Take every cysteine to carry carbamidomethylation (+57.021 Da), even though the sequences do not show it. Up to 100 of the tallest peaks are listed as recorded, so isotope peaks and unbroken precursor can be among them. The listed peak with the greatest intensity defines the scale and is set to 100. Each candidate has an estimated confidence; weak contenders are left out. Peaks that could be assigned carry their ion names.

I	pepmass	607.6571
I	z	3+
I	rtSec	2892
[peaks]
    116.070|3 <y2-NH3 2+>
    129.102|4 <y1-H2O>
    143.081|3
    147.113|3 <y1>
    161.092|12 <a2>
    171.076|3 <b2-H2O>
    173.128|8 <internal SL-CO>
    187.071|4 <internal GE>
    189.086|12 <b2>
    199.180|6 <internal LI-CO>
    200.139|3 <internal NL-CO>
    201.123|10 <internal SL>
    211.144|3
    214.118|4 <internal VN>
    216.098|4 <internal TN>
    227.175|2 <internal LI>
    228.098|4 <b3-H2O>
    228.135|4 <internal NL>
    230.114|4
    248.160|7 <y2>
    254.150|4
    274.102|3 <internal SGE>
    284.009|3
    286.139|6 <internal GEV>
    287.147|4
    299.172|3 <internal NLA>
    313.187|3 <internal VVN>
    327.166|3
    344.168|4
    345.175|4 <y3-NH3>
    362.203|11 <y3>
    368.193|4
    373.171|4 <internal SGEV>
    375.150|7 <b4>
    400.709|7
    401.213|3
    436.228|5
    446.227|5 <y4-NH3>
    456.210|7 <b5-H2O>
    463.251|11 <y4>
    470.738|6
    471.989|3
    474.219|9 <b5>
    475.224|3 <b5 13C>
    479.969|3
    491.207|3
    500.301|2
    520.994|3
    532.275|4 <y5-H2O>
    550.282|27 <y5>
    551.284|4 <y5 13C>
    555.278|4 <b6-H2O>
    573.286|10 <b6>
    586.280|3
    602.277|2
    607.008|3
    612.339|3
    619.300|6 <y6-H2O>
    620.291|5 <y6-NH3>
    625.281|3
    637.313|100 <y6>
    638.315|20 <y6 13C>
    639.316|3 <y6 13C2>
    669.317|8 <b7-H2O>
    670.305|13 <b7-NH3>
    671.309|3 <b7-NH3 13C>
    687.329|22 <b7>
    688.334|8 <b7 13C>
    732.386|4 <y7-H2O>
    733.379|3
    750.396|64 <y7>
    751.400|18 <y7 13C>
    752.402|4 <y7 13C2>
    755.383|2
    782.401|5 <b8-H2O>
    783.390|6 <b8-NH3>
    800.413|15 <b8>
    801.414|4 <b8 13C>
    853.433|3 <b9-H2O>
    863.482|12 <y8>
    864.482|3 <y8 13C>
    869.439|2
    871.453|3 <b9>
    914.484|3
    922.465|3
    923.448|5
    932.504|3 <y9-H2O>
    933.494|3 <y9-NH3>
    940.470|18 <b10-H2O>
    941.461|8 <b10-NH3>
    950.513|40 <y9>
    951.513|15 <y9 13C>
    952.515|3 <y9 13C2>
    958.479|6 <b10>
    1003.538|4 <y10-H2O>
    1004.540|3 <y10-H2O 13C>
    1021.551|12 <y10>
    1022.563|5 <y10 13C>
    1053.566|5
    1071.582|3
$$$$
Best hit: TSGEVVNLASLISSTNTK
Assignment confidence: 0.99
Alternative assignments: -
Molecular formula: C76H133N21O30
Theoretical neutral mass: 1819.9527 Da
Error: -1.8 ppm
Protein: GA-binding protein subunit beta-2 (GABPB2, Q8TAK5)
Precursor neutral mass: 1819.949 Da
Residues whose order the peaks leave open: T1-S2, G3-E4

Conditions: The sample derives from Homo sapiens. Fragmented using HCD.